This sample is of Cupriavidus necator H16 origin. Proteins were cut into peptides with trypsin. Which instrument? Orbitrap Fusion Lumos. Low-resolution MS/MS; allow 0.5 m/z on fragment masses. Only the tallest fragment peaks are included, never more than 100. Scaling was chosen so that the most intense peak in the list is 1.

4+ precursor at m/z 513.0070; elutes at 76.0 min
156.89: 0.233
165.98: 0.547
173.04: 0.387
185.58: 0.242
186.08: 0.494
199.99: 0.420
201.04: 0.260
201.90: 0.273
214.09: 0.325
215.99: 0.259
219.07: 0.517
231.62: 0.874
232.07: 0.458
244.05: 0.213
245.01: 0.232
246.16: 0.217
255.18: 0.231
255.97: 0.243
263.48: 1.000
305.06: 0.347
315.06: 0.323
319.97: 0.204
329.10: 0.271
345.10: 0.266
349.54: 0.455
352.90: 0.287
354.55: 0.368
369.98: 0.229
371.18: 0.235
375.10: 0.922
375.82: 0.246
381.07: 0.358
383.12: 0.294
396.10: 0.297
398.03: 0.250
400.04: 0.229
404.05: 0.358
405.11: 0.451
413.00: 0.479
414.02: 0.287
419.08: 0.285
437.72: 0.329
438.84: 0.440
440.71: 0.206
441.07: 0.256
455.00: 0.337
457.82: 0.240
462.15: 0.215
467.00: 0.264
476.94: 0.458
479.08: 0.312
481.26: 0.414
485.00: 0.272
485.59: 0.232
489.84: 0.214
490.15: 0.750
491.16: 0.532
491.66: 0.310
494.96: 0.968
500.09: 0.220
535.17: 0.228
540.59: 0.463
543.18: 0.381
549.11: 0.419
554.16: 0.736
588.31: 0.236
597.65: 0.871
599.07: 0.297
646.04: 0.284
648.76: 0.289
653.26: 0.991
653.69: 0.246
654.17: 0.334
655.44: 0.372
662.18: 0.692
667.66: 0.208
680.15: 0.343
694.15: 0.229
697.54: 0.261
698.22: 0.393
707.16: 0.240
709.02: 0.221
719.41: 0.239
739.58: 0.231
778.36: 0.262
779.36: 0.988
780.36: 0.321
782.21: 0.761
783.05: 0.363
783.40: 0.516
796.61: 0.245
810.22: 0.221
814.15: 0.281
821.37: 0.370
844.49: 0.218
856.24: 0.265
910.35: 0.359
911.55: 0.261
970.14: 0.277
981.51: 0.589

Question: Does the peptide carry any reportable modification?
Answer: Yes, oxidation on M3.

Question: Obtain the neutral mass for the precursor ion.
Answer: The neutral mass is 2047.999 Da, from (m/z − 1.00728) × 4.

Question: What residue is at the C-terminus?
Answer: It is arginine (R).

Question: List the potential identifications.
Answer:
#1 IHM(+15.99)GVTAENVAKEYDISR - almost certain

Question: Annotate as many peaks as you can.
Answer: 244.05: y2-H2O+, 245.01: y2-NH3+, 375.10: y3+, 398.03: b3+, 485.59: b9++, 490.15: y4+, 535.17: b10++, 540.59: y9++, 554.16: b5+, 597.65: y10++, 653.26: y5+, 662.18: y11++, 782.21: y6+, 783.05: y6+ M+1, 910.35: y7+, 911.55: y7+ M+1, 981.51: y8+

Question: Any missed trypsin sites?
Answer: 1; cleavage was missed after K12.

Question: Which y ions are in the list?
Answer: y3, y4, y5, y6, y7, y8, y9, y10 and y11.

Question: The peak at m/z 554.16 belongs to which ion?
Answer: That peak, m/z 554.16, is b5+: the first 5 residues (IHMGV), charge 1+.